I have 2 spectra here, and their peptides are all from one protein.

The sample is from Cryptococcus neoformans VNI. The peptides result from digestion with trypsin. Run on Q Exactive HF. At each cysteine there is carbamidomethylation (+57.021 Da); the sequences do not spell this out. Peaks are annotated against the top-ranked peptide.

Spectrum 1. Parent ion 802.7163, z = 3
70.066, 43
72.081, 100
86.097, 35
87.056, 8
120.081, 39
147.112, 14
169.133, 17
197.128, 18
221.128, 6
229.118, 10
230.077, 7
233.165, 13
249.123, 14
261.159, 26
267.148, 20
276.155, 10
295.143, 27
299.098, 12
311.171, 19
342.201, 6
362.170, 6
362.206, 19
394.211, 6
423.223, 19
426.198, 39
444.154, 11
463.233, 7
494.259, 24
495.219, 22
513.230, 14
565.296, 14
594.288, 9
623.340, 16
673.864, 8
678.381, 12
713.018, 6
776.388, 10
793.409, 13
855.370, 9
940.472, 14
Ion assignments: 147.112 [y1], 276.155 [y2], 423.223 [y3], 494.259 [y4], 565.296 [y5], 678.381 [y6], 793.409 [y7], 940.472 [y8], 776.388 [y14 2+], 295.143 [b2], 394.211 [b3], 855.370 [b7], 267.148 [a2], 169.133 [internal VP-CO], 197.128 [internal VP], 229.118 [internal DL], 230.077 [internal ND], 311.171 [internal PVN], 362.170 [internal FVD], 426.198 [internal PVND], 513.230 [internal PVNDS], 70.066 [imm(P)], 72.081 [imm(V)], 86.097 [imm(L/I)], 87.056 [imm(N)], 120.081 [imm(F)]
Peptide call: FFVDCSVPVNDSVFDLAAFEK, 0.99

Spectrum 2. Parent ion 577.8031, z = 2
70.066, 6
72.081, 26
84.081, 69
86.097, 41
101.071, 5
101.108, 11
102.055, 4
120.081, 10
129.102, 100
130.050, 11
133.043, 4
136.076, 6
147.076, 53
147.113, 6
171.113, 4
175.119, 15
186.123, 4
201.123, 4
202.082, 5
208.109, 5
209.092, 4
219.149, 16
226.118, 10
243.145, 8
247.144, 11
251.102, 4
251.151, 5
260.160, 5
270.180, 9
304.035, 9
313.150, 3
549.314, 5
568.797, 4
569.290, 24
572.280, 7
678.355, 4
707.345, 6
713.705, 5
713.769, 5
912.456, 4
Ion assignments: 175.119 [y1], 549.314 [y4], 678.355 [y5], 912.456 [y7], 243.145 [b2], 226.118 [b2-NH3], 313.150 [b3-NH3], 101.108 [a1], 568.797 [parent-H2O 2+], 569.290 [parent-NH3 2+], 84.081 [imm(K-NH3)], 86.097 [imm(L/I)], 102.055 [imm(E)], 120.081 [imm(F)]
Peptide call: KNSFENFLR, 0.99

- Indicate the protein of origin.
  Large subunit ribosomal protein L22e (CNAG_06811, J9VK98).

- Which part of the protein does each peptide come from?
  FFVDCSVPVNDSVFDLAAFEK (20-40), KNSFENFLR (91-99).

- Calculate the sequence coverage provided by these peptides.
  Coverage by residue: 30 of 126 (24%).